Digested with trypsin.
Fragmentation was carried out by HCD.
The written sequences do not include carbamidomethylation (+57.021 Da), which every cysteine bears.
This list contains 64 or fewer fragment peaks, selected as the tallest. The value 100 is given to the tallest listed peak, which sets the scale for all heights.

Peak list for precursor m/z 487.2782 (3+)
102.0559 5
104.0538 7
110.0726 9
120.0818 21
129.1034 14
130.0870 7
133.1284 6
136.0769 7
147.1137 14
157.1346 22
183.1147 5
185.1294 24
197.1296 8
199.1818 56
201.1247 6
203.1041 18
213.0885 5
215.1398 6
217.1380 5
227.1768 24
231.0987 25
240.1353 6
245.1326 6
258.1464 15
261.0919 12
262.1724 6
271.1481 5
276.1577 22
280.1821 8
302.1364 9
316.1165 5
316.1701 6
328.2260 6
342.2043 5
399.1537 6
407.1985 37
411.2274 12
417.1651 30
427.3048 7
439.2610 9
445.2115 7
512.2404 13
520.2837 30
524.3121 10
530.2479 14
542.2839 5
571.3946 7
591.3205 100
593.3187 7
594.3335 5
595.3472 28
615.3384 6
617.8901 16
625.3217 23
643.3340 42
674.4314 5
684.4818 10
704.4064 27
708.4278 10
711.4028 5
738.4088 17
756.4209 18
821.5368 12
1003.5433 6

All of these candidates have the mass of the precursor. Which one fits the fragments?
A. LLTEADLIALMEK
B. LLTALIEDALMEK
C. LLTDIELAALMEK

Answer: A
Matched b and y ions per candidate: 10 for A, 7 for B and 7 for C.

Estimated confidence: 0.99
Peak identities:
591.32  y5
199.18  a2
643.33  b6
407.20  y3
520.28  y4
417.17  TEAD internal
704.41  y6
231.10  TE internal
227.18  b2
185.13  IA internal
625.32  b6-H2O
276.16  y2
157.13  IA-CO internal
756.42  b7
203.10  TE-CO internal
738.41  b7-H2O
258.15  y2-H2O
129.10  y1-H2O
147.11  y1
261.09  ME internal
439.26  b4-H2O
302.14  TEA internal
197.13  LT-H2O internal
130.09  y1-NH3
445.21  ALME internal
104.05  M immonium
245.13  LM internal
316.17  ALM internal
615.34  a6
215.14  LT internal
328.23  b3
213.09  TE-H2O internal
342.20  DLI internal
217.14  LM-CO internal
316.12  EAD internal
102.06  E immonium